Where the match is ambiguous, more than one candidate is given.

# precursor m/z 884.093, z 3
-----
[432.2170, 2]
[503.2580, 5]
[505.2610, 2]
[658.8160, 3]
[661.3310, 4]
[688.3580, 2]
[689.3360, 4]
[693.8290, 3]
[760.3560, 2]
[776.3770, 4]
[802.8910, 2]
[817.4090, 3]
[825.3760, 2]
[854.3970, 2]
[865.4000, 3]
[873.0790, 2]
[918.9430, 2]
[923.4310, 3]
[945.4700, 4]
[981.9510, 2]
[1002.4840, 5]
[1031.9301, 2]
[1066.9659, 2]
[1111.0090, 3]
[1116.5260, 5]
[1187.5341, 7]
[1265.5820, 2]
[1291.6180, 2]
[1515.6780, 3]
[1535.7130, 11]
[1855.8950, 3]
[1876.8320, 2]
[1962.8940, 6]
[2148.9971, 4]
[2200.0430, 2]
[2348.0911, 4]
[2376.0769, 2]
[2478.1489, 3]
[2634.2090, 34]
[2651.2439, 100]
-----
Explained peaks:
y5 688.36
b6 661.33
b11 1265.58
b14 1535.71
b15^2+ 825.38
b18 1962.89
b18^2+ 981.95
b19 2149.00
b21 2348.09
ID: FKQDAANFQSQAQANGQQWAQQR, fairly high
Formula: C113H168N38O37; Intensity explained: 14%; Organism: Flavobacterium johnsoniae

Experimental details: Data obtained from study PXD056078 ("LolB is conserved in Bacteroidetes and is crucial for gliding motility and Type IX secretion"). Organism of origin: Flavobacterium johnsoniae. Protein digestion was performed with trypsin. Instrument: timsTOF Pro.